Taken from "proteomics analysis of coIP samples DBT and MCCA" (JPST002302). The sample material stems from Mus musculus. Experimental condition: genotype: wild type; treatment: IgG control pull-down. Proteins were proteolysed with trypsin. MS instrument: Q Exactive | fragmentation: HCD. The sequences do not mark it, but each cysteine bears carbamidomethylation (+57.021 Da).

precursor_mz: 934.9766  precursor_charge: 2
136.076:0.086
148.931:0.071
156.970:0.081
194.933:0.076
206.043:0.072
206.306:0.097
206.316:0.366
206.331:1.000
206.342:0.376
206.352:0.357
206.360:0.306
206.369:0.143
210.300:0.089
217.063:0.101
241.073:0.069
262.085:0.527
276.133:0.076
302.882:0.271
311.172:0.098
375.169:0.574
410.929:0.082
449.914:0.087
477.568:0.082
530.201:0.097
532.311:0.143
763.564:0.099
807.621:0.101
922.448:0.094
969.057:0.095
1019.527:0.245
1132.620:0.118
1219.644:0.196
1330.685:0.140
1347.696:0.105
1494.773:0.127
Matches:
1. M(ox)NLFQSITSALDNSLAK [good]
PTMs: oxidation on M1
Elemental formula: C80H133N21O28S
Theoretical neutral mass: 1867.9350 Da
Error: +2.0 ppm
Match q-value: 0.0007
From protein: 2-oxoisovalerate dehydrogenase subunit beta, mitochondrial (Bckdhb, Q6P3A8)
Residues: 69-85
Residues the ladder does not order: M1-N2, T8-D12, N13-K17
Peaks accounted for:
ion	m/z
b2	262.085
b3-CH4SO	311.172
b3	375.169
y5	532.311
y10	1019.527
y11	1132.620
y12	1219.644
y13-NH3	1330.685
y13	1347.696
y14	1494.773